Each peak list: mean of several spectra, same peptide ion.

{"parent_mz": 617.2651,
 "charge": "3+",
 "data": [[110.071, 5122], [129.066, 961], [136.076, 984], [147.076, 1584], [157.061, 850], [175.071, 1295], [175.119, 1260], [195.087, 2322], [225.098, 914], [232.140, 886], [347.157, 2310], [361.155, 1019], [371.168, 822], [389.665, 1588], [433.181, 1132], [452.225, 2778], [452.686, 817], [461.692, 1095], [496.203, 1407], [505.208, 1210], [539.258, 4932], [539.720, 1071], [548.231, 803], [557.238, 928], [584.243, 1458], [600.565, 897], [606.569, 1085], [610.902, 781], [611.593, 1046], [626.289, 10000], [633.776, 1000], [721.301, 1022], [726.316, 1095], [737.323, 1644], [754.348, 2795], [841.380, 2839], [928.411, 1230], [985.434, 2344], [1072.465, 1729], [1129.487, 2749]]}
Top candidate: SSSHGQHGSGSSQSSGYGR, 99%
Monoisotopic mass: 1848.7735 Da; Intensity explained: 88%; Bond coverage: 14 of 18; Protein's organism: Homo sapiens
Annotated peaks: 110.07 = imm H; 136.08 = imm Y; 147.08 = a2; 157.06 = b2-H2O; 175.07 = b2; 175.12 = y1; 195.09 = internal HG; 225.10 = internal SH; 232.14 = y2; 361.16 = b7²⁺; 389.67 = b8²⁺; 433.18 = b9²⁺; 452.23 = y4; 452.69 = b10-H2O²⁺; 461.69 = b10²⁺; 496.20 = b11-H2O²⁺; 505.21 = b11²⁺; 539.26 = y5; 539.72 = b12-H2O²⁺; 584.24 = b6; 611.59 = p-NH3³⁺; 626.29 = y6; 633.78 = y13²⁺; 721.30 = b7; 726.32 = y15²⁺; 737.32 = y7-NH3; 754.35 = y7; 841.38 = y8; 928.41 = y9; 985.43 = y10; 1072.47 = y11; 1129.49 = y12

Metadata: Biological source: Homo sapiens. Tandem mass spectra were obtained by HCD.